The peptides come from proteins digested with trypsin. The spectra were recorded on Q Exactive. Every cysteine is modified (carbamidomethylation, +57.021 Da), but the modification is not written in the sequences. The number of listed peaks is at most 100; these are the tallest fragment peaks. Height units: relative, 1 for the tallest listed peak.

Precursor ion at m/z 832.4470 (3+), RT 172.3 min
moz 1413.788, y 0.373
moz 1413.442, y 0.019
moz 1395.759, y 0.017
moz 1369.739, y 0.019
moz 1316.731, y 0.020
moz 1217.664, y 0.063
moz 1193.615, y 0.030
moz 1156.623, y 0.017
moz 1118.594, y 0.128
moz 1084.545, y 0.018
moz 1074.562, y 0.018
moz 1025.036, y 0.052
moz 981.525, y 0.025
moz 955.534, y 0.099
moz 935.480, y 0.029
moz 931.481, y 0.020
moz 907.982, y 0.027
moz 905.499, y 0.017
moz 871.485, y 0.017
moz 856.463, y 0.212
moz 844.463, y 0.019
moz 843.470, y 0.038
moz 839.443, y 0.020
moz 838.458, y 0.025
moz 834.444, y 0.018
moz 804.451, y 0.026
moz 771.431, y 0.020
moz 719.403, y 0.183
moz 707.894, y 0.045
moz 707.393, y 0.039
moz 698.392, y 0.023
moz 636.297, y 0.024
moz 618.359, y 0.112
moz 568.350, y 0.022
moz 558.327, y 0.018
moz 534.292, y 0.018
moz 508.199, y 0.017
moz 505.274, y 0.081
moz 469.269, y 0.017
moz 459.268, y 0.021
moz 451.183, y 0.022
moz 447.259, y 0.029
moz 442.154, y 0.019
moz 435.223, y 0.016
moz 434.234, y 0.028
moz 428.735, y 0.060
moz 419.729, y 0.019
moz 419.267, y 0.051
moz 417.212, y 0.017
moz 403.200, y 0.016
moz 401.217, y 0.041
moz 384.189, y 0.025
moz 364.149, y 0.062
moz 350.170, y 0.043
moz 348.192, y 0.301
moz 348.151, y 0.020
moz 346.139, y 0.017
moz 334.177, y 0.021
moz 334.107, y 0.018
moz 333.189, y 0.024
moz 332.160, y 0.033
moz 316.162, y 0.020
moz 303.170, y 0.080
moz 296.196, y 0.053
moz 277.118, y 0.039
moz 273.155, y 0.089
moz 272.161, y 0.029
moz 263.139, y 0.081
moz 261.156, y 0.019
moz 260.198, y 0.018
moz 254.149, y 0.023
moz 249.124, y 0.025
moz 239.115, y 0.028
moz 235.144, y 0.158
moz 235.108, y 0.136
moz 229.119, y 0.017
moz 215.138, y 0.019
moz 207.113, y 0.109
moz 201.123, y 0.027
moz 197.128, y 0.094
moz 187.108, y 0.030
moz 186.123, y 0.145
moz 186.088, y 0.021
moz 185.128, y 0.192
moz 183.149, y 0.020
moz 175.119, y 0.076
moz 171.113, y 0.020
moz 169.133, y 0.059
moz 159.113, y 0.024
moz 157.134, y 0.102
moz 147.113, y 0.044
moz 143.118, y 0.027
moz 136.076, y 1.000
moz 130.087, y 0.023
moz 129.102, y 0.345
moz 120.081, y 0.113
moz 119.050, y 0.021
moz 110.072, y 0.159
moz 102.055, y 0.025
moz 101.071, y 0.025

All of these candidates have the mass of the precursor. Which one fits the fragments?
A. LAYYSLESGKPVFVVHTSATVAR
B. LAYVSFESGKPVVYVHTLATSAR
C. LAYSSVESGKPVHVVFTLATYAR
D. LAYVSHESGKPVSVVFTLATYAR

B: LAYVSFESGKPVVYVHTLATSAR.

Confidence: firm, 99%
Matched peaks:
102.055 Imm-E
110.072 Imm-H
120.081 Imm-F
136.076 Imm-Y
157.134 a2
159.113 internal VS-28
169.133 internal PV-28
175.119 y1
185.128 b2
186.123 internal GK
187.108 internal VS
197.128 internal PV
207.113 internal AY-28
215.138 internal TL
235.108 internal AY
235.144 internal YV-28
239.115 internal HT
249.124 internal FE-28
263.139 internal YV
273.155 internal SGK
277.118 internal FE
296.196 internal PVV
316.162 y3-17
332.160 internal YVS-18
333.189 y3
334.177 internal AYV
346.139 internal SFE-18
348.192 b3
350.170 internal YVS
364.149 internal SFE
417.212 y4-17
419.267 a4
419.729 y8-18^2
428.735 y8^2
434.234 y4
447.259 b4
451.183 internal SFES
505.274 y5
534.292 b5
558.327 internal PVVYV
618.359 y6
698.392 y13-18^2
707.393 y13^2
707.894 y13^2 M+1
719.403 y7
838.458 y8-18
839.443 y8-17
843.470 y16^2
856.463 y8
955.534 y9
981.525 y18^2
1025.036 y19^2
1118.594 y10
1217.664 y11
1316.731 y12
1413.788 y13